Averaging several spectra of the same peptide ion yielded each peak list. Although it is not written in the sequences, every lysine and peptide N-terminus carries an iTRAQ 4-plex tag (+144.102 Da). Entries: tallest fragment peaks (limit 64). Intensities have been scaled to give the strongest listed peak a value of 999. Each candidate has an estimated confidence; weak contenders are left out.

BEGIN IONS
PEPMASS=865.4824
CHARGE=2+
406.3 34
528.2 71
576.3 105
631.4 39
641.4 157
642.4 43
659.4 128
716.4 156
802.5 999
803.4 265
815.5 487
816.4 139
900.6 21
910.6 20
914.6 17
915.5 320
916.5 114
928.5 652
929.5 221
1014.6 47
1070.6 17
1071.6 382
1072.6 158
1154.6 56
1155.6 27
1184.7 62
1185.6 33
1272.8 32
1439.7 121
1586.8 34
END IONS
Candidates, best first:
#1 EGQSIGVIPEGIDK	almost certain, 99%
Bonds covered: 8 of 13
Source protein: Ferredoxin--NADP reductase, leaf isozyme 1, chloroplastic (LFNR1, Q9FKW6)
Protein's organism: Arabidopsis thaliana
Peak identities:
406.3 y_2
528.2 b_4-H2O
576.3 y_4
631.4 a_5
641.4 b_5-H2O
659.4 b_5
716.4 b_6
802.5 y_6
803.4 y_6 M+1
815.5 b_7
816.4 b_7 M+1
900.6 a_8
910.6 b_8-H2O
915.5 y_7
916.5 y_7 M+1
928.5 b_8
929.5 b_8 M+1
1014.6 y_8
1071.6 y_9
1072.6 y_9 M+1
1154.6 b_10
1155.6 b_10 M+1
1184.7 y_10
1185.6 y_10 M+1
1439.7 b_13

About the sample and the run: The sample originates from Arabidopsis thaliana. Which fragmentation method? CID. Expect fragment mass errors of up to 0.5 m/z.